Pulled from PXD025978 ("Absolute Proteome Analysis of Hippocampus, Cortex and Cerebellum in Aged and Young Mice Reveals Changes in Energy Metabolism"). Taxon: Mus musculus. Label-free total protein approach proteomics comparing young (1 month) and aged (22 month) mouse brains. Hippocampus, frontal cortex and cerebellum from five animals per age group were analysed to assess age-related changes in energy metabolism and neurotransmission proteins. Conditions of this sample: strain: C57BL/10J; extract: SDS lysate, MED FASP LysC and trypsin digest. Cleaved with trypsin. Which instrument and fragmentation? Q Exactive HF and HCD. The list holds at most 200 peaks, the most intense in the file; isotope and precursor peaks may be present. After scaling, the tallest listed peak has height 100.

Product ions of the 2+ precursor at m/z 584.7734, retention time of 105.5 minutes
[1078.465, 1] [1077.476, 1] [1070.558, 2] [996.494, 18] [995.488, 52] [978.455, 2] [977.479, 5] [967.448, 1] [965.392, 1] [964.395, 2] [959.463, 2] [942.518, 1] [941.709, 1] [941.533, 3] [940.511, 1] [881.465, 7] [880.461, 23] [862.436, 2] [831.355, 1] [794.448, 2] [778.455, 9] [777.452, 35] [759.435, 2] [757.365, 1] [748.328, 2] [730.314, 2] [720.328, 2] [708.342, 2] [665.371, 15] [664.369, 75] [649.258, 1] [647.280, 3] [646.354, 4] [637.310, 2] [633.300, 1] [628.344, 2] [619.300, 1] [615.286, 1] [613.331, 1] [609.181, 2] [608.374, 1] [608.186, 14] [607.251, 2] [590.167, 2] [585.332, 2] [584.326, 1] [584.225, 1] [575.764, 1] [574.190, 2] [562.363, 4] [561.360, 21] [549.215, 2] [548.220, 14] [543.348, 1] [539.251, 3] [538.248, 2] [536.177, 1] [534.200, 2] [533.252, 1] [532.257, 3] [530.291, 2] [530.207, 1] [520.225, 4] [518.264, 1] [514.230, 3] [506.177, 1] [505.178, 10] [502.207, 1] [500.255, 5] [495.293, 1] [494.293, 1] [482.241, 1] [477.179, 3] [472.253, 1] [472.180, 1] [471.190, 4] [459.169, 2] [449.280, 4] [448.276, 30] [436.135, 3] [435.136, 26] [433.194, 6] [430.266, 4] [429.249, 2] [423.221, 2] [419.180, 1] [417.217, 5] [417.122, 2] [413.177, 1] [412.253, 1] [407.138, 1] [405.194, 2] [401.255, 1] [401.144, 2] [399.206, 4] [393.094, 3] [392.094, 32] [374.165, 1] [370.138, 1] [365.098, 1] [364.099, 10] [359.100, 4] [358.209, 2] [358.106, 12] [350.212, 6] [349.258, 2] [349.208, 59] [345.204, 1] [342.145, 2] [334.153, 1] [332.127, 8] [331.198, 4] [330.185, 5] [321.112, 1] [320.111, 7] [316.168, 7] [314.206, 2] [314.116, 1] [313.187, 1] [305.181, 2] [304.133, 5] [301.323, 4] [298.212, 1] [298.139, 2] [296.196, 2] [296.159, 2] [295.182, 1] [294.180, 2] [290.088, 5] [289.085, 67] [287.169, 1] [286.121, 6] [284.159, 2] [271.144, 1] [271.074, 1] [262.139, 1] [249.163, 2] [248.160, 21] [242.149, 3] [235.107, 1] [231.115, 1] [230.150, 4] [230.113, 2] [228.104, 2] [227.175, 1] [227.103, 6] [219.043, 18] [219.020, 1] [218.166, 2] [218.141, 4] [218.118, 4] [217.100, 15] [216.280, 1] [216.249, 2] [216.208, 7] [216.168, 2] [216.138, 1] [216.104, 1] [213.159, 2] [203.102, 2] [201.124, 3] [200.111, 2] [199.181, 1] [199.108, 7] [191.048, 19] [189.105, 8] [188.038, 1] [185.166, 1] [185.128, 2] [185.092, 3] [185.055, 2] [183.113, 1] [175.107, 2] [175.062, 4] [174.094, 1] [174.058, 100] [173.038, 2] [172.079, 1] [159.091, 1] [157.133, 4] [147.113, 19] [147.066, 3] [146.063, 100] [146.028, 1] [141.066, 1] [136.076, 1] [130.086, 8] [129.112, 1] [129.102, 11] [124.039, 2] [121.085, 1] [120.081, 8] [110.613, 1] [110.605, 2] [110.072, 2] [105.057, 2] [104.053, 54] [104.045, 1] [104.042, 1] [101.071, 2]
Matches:
1. (ac)-MDCLCIVTTK (confidence 0.99)
Chemical formula: C48H85N11O16S3; Measured neutral mass: 1167.532 Da
Matched peaks: 147.113 (y1 +K), 248.160 (y2 +T), 349.208 (y3 +T), 448.276 (y4 +V), 561.360 (y5 +I), 664.369 (y6 +C), 777.452 (y7 +L), 880.461 (y8 +C), 995.488 (y9 +D), 174.058 (b1 +(ac)-M), 289.085 (b2 +D), 392.094 (b3 +C), 505.178 (b4 +L), 608.186 (b5 +C), 129.102 (y1-H2O), 130.086 (y1-NH3), 230.150 (y2-H2O), 331.198 (y3-H2O), 430.266 (y4-H2O), 543.348 (y5-H2O), 646.354 (y6-H2O), 977.479 (y9-H2O), 978.455 (y9-NH3), 271.074 (b2-H2O), 146.063 (a1), 364.099 (a3), 477.179 (a4), 575.764 (prec-H2O++), 175.107 (int(TT-CO)), 183.113 (int(VT-H2O)), 185.092 (int(TT-H2O)), 185.166 (int(IV-CO)), 189.105 (int(CL-CO)), 191.048 (int(DC-CO)), 201.124 (int(VT)), 203.102 (int(TT)), 213.159 (int(IV)), 217.100 (int(CL)), 219.043 (int(DC)), 296.196 (int(IVT-H2O)), 314.206 (int(IVT)), 316.168 (int(CIV)), 320.111 (int(CLC)), 330.185 (int(LCI)), 332.127 (int(DCL)), 417.217 (int(CIVT)), 433.194 (int(CLCI)), 435.136 (int(DCLC)), 104.053 (imm(M)), 105.057 (imm(M) 13C), 147.066 (a1 13C), 175.062 (b1 13C), 249.163 (y2 13C), 290.088 (b2 13C), 321.112 (int(CLC) 13C), 350.212 (y3 13C), 393.094 (b3 13C), 449.280 (y4 13C), 506.177 (b4 13C), 562.363 (y5 13C), 665.371 (y6 13C), 778.455 (y7 13C), 881.465 (y8 13C), 996.494 (y9 13C)